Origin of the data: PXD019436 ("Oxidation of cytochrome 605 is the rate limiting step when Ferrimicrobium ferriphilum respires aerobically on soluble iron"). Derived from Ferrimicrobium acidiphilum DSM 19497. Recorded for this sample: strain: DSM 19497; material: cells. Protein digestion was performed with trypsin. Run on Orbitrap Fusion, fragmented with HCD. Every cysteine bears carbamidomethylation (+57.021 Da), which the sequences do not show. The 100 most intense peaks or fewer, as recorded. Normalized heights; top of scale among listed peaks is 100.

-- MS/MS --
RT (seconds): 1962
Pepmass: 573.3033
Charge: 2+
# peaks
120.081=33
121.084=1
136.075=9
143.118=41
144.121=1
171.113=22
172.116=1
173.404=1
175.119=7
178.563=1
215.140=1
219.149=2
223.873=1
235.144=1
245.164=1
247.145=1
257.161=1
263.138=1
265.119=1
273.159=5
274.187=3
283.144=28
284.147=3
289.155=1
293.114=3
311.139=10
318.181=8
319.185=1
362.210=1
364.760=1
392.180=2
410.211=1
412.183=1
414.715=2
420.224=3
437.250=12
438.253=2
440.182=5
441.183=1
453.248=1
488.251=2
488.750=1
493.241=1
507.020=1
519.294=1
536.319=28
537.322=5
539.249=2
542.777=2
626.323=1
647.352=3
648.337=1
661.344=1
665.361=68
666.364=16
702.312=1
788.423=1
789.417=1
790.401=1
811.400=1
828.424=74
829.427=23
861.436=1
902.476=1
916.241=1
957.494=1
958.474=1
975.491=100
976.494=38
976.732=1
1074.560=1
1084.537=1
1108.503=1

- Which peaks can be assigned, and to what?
  imm F 120.081; imm F iso1 121.084; imm Y 136.075; a2 143.118; a2 iso1 144.121; b2 171.113; b2 iso1 172.116; y1 175.119; VF-CO internal 219.149; VY-CO internal 235.144; VF internal 247.145; y2-NH3 257.161; VY internal 263.138; YE-CO internal 265.119; y2 274.187; FY-CO internal 283.144; FY-CO internal iso1 284.147; YE internal 293.114; FY internal 311.139; b3 318.181; b3 iso1 319.185; VYV internal 362.210; YEV internal 392.180; y6 2+ 414.715; y3-NH3 420.224; y3 437.250; y3 iso1 438.253; FYE internal 440.182; FYE internal iso1 441.183; y7 2+ 488.251; y7 2+ iso1 488.750; y4-NH3 519.294; y4 536.319; y4 iso1 537.322; VFYE internal 539.249; y5-H2O 647.352; y5-NH3 648.337; y5 665.361; y5 iso1 666.364; y6-NH3 811.400; y6 828.424; y6 iso1 829.427; y7-NH3 958.474; y7 975.491; y7 iso1 976.494; y8 1074.560

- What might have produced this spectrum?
  AVFYEVYVR [0.99]

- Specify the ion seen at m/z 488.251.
  For m/z 488.251, the assignment is y7 2+: the last 7 residues (FYEVYVR), charge 2+.

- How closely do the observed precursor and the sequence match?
  Compared with the calculated m/z (573.3031), the error amounts to +0.3 ppm.